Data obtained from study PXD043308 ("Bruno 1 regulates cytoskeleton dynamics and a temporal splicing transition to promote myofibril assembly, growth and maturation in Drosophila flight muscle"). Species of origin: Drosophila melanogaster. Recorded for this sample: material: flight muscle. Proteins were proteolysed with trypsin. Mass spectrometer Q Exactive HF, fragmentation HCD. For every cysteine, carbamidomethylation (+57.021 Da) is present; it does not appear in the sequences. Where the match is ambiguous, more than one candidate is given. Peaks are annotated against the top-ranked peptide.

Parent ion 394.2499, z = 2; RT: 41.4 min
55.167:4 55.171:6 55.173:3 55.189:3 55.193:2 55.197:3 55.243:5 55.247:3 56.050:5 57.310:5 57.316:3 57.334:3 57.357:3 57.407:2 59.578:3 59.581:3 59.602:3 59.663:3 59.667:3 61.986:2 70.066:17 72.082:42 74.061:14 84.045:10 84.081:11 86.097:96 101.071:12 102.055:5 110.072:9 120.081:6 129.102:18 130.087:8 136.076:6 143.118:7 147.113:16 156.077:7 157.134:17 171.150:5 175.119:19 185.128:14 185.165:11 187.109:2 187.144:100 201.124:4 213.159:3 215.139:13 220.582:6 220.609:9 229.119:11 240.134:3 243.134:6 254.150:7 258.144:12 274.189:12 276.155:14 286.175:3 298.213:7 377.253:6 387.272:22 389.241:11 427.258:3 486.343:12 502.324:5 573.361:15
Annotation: y1 +K = 147.113 | y2 +E = 276.155 | y3 +I = 389.241 | y4 +L = 502.324 | y5 +A = 573.361 | b2 +TL = 215.139 | b3 +A = 286.175 | y1-H2O = 129.102 | y1-NH3 = 130.087 | y2-H2O = 258.144 | a1 = 74.061 | a2 = 187.144 | int(LA-CO) = 157.134 | int(LA) = 185.128 | int(IE) = 243.134 | int(LAL) = 298.213 | int(ALIE) = 427.258 | E-H2O immonium = 84.045 | K-NH3 immonium = 84.081 | L/I immonium = 86.097 | E immonium = 102.055
Top candidate: TLALIEK (confidence 98%)
Elemental formula: C36H66N8O11; Monoisotopic mass: 786.4851 Da; Intensity explained: 57%; Bonds covered: 5 of 6; Precursor neutral mass: 786.485 Da; Specificity: one end was not made by the enzyme